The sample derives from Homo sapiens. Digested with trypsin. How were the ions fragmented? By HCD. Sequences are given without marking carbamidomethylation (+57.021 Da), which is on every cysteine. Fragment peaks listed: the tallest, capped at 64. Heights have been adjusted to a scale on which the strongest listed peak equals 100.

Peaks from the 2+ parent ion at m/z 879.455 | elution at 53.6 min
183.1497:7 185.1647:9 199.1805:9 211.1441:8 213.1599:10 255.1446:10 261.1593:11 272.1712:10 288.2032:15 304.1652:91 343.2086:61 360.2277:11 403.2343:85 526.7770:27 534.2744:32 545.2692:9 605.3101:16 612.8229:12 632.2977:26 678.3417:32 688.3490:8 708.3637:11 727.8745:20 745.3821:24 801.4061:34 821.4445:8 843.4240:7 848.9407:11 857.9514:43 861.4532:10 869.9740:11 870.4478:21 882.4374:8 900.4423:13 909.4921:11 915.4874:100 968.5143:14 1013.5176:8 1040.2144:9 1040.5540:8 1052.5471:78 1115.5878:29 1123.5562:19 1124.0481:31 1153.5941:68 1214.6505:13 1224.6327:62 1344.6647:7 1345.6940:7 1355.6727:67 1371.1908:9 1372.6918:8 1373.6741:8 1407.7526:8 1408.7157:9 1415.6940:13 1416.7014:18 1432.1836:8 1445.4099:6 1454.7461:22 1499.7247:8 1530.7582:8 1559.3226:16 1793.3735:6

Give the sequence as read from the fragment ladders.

A precursor at m/z 879.455 with charge 2+ means a neutral mass of 1756.895 Da.

For the y series, read from the C-terminus and start from water plus a proton (19.018):
y2 272.1712: +253.1534 = possibly P + R
y3 343.2086: +71.0374 = A
y5 545.2692: +202.0606 = possibly A + M, or D + S
y6 632.2977: +87.0285 = S
y7 745.3821: +113.0844 = L/I
y9 915.4874: +170.1053 = possibly A + V, or G + L/I
y10 1052.5471: +137.0597 = H
y11 1153.5941: +101.0470 = T
y12 1224.6327: +71.0386 = A
y13 1355.6727: +131.0400 = M
y14 1454.7461: +99.0734 = V
Subtract the last y ion from the whole peptide (MH+): 303.16 = possibly F + R

Reading from the N-terminal end, the b series starts at a proton (1.007):
b2 304.1652: +303.1579 = possibly F + R
b3 403.2343: +99.0691 = V
b4 534.2744: +131.0401 = M
b5 605.3101: +71.0357 = A
b7 843.4240: +238.1139 = possibly H + T
b8 900.4423: +57.0183 = G
b9 1013.5176: +113.0753 = L/I
b(n) 1415.6940: +402.1764 = residues not identified by this step
What is left from the last b ion to MH+ less water: 324.20 = residues not identified by this step

What the steps support is <303.1579>VMATHGLLS<202.0606>A<253.1534>; they leave the rest open. L is written for L/I.

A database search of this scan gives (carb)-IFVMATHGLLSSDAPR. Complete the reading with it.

303.1579 = (carb)-IF (calculated 303.158)
202.0606 = SD (calculated 202.059)
253.1534 = PR (calculated 253.154)
Its calculated mass is 1756.893 Da, and the precursor gives 1756.895.

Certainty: confident, 99%
Annotated peaks: 272.1712 is y2 | 343.2086 is y3 | 545.2692 is y5 | 632.2977 is y6 | 745.3821 is y7 | 915.4874 is y9 | 1052.5471 is y10 | 526.7770 is y10^2 | 1153.5941 is y11 | 1224.6327 is y12 | 612.8229 is y12^2 | 1355.6727 is y13 | 678.3417 is y13^2 | 1454.7461 is y14 | 727.8745 is y14^2 | 801.4061 is y15^2 | 304.1652 is b2 | 403.2343 is b3 | 534.2744 is b4 | 605.3101 is b5 | 843.4240 is b7 | 900.4423 is b8 | 1013.5176 is b9 | 1415.6940 is b13 | 255.1446 is y2-NH3 | 688.3490 is b6-H2O | 882.4374 is b8-H2O | 870.4478 is parent-H2O^2 | 1416.7014 is b13 M+1